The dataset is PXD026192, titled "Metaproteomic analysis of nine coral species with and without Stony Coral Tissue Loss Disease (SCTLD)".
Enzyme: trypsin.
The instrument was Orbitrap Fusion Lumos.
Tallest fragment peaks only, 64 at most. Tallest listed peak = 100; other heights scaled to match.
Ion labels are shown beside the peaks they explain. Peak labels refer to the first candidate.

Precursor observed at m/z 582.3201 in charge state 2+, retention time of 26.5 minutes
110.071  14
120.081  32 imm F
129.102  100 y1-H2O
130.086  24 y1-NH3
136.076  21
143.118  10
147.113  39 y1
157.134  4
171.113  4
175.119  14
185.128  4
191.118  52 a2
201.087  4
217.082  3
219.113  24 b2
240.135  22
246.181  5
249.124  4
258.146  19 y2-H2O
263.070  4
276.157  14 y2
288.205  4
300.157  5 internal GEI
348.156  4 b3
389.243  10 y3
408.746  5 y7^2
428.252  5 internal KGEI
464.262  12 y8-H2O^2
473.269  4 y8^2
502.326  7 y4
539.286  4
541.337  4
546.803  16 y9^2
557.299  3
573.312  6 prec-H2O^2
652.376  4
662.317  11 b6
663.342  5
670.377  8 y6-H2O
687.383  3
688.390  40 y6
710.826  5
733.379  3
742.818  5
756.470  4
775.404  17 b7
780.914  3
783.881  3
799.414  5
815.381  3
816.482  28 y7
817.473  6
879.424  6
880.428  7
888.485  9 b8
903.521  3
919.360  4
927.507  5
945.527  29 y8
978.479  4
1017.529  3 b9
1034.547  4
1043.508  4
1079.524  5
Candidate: AFEKGEILEK
Conf.: 99%
Molecular formula: C53H86N12O17
Calculated mass: 1162.6234 Da
Error: +1.9 ppm
Intensity explained: 71%
Backbone bonds with an ion: 8 of 9
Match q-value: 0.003
Neutral mass: 1162.626 Da
Residues the ladder does not order: G5-E6